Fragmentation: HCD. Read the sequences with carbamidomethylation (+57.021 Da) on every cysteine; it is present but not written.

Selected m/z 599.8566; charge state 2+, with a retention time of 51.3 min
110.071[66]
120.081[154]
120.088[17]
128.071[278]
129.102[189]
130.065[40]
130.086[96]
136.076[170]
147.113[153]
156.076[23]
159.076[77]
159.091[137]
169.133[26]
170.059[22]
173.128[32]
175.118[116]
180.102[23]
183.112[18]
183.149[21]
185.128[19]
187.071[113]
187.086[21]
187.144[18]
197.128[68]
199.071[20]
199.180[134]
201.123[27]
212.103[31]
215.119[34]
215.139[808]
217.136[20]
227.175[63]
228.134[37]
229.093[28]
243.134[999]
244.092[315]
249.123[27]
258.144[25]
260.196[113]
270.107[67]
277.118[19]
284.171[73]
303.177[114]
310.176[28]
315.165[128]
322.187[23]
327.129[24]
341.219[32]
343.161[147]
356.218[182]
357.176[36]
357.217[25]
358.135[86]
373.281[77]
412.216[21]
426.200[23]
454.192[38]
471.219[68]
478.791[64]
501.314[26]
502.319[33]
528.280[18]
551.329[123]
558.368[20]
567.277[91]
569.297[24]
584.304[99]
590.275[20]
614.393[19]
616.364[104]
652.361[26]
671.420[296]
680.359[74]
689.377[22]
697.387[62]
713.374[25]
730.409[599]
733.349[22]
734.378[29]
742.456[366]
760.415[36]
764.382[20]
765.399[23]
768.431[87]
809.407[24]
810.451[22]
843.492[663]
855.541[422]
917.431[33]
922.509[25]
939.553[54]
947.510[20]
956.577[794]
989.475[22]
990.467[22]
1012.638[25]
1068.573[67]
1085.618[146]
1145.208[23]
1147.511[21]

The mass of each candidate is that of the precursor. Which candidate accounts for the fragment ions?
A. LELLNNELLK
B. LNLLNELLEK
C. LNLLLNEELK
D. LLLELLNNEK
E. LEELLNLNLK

A fits best. Looking at matched b and y ions, we get 13 for A, 6 for B, 5 for C, 4 for D and 6 for E.

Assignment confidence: near certain
Assignments: y1 at 147.113, y2 at 260.196, y3 at 373.281, y4 at 502.319, y5 at 616.364, y6 at 730.409, y7 at 843.492, y8 at 956.577, y8^2 at 478.791, y9 at 1085.618, b2 at 243.134, b3 at 356.218, b6 at 697.387, y1-18 at 129.102, y1-17 at 130.086, y8-17 at 939.553, b6-17 at 680.359, b7-17 at 809.407, a2 at 215.139, LL-28 internal at 199.180, LL internal at 227.175, LN internal at 228.134, NN internal at 229.093, NE internal at 244.092, LLN internal at 341.219, NEL internal at 357.176, NNE internal at 358.135, LNNE internal at 471.219